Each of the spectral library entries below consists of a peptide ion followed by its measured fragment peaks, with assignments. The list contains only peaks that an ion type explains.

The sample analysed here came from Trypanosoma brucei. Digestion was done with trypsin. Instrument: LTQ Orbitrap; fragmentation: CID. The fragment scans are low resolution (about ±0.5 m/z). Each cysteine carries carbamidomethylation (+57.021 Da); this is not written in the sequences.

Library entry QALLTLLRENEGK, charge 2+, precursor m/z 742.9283
313.33 <6> [b3]
447.29 <8> [y4]
530.49 <11> [y9(2+)]
576.29 <5> [y5]
622.43 <3> [b6-H2O]
643.56 <12> [y11(2+)]
670.00 <14> [b12(2+) or y12-H2O(2+)]
732.33 <13> [y6]
734.32 <100> [precursor-H2O(2+)]
845.46 <11> [y7]
846.53 <4> [y7 iso1]
909.57 <4> [b8]
958.61 <7> [y8]
1021.63 <9> [b9-NH3]
1038.60 <5> [b9]
1059.61 <14> [y9]
1060.57 <7> [y9 iso1]
1152.59 <4> [b10]
1172.70 <10> [y10]
1264.79 <18> [b11-NH3]
1265.73 <11> [b11-NH3 iso1]
1281.68 <15> [b11]
1282.66 <6> [b11 iso1]
1339.73 <5> [y12-NH3]
1340.76 <4> [y12-NH3 iso1]
Posterior probability: 99%